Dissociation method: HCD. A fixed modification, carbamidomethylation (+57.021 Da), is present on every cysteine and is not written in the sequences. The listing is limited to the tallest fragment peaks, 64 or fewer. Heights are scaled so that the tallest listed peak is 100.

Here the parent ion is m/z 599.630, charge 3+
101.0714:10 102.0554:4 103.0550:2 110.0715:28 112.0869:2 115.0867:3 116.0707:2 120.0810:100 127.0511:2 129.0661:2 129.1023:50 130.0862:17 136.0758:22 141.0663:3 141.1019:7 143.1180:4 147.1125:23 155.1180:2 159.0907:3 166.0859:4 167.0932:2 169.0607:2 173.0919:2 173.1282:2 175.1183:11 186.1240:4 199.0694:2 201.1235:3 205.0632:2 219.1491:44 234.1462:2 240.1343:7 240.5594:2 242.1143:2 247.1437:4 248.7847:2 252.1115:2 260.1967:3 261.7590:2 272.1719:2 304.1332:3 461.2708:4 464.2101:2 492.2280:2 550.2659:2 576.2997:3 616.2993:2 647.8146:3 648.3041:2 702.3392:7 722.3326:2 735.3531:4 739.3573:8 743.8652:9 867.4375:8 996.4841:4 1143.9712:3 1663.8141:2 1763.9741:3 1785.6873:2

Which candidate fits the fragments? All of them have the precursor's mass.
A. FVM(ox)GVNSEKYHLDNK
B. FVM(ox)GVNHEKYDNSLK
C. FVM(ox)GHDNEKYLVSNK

Option B. Matching the b and y ions to the spectrum gives 4 for A, 9 for B and 3 for C.

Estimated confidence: 90%
Annotated peaks: y1+ 147.1125, y2+ 260.1967, y4+ 461.2708, y5+ 576.2997, y6+ 739.3573, y8+ 996.4841, y12++ 702.3392, b2+ 247.1437, b5+ 550.2659, y1-H2O+ 129.1023, y1-NH3+ 130.0862, y6-NH3+ 722.3326, a2+ 219.1491, internal SL-CO 173.1282, internal SL 201.1235, internal M(ox)G 205.0632, internal VM(ox)G 304.1332, Imm-E 102.0554, Imm-H 110.0715, Imm-F 120.0810, Imm-Y 136.0758